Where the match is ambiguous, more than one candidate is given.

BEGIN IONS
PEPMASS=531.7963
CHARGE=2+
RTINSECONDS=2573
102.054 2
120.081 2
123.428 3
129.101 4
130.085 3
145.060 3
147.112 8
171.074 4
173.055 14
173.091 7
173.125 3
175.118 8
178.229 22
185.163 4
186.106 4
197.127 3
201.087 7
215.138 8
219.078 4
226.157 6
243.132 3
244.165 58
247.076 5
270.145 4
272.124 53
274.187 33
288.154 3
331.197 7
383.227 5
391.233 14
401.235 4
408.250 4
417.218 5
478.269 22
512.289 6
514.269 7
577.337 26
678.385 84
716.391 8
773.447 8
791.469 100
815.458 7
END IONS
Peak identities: 120.081 (immonium F); 129.101 (y1-H2O); 130.085 (y1-NH3); 145.060 (a2); 147.112 (y1); 173.055 (b2); 197.127 (internal LT-H2O); 215.138 (internal LT); 226.157 (y2-H2O); 244.165 (y2); 270.145 (internal TVS-H2O); 272.124 (b3); 288.154 (internal TVS); 391.233 (y3); 478.269 (y4); 577.337 (y5); 678.385 (y6); 773.447 (y7-H2O); 791.469 (y7)
Proposed peptide: DGVLTVSFPK (prob. 99%)
Mods: none
Formula: C49H79N11O15
Calculated mass: 1061.5757 Da
Error: +2.2 ppm
Intensity explained: 73%
Bonds covered: 8 of 9
Measured neutral mass: 1061.578 Da
Residues whose order the peaks leave open: D1-G2

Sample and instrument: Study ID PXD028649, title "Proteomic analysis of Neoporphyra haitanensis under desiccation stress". The sample comes from Pyropia haitanensis. Sample details: material: thalli; treatment: desiccation to 5% relative water content. Digestion enzyme: trypsin. Tandem mass spectra were obtained on Orbitrap Fusion Lumos by means of HCD fragmentation.